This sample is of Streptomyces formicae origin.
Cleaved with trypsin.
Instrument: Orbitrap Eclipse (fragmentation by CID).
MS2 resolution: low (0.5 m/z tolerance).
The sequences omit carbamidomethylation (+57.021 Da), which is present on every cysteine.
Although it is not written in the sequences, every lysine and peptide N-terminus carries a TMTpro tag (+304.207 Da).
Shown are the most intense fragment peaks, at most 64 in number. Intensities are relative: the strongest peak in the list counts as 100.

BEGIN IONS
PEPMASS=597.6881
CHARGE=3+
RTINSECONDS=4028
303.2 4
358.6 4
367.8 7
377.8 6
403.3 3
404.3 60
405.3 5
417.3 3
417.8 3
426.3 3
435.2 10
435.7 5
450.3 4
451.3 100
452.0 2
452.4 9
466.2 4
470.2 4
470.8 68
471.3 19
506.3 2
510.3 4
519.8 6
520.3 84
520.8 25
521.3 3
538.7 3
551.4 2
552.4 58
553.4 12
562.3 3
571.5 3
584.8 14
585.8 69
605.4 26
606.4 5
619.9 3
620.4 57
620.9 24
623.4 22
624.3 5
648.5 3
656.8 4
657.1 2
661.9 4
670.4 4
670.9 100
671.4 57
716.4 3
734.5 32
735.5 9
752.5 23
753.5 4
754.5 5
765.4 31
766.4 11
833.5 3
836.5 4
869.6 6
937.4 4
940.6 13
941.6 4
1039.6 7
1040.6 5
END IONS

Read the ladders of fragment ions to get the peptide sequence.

Precursor m/z 597.6881 at 3+ works out to 1790.042 Da neutral mass.

Start at 19.018 (water plus a proton) and follow the y series from the C-terminus:
y1 451.3: +432.3 = K(+304.21)
y2 552.4: +101.1 = T
y3 623.4: +71.0 = A
y4 752.5: +129.1 = E
Intact peptide (MH+) less the final y ion: 1038.5 = a gap of unknown composition

From a start of one proton (1.007), the b ions read from the N-terminal end:
b1 404.3: +403.3 = V with the terminal +304.21
b 754.5: +350.2 = a gap of unknown composition
b 869.6: +115.1 = D
b 940.6: +71.0 = A
b 1039.6: +99.0 = V

What the steps support is V<gap 350.2>DAVEATK; they leave the rest open.

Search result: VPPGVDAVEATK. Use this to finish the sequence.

350.2 = PPGV (calculated 350.195)
Peptide mass: 1790.043 Da (calculated).

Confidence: 99%
Assigned peaks:
404.3 → b1
405.3 → b1 isotope
435.2 → b6++
451.3 → y1
470.8 → b7++
520.3 → b8++
552.4 → y2
553.4 → y2 isotope
584.8 → b9++
605.4 → y3-H2O
620.4 → b10++
623.4 → y3
624.3 → y3 isotope
670.9 → b11++
734.5 → y4-H2O
752.5 → y4
753.5 → y4 isotope
754.5 → b5
833.5 → y5-H2O
869.6 → b6
940.6 → b7
941.6 → b7 isotope
1039.6 → b8
1040.6 → b8 isotope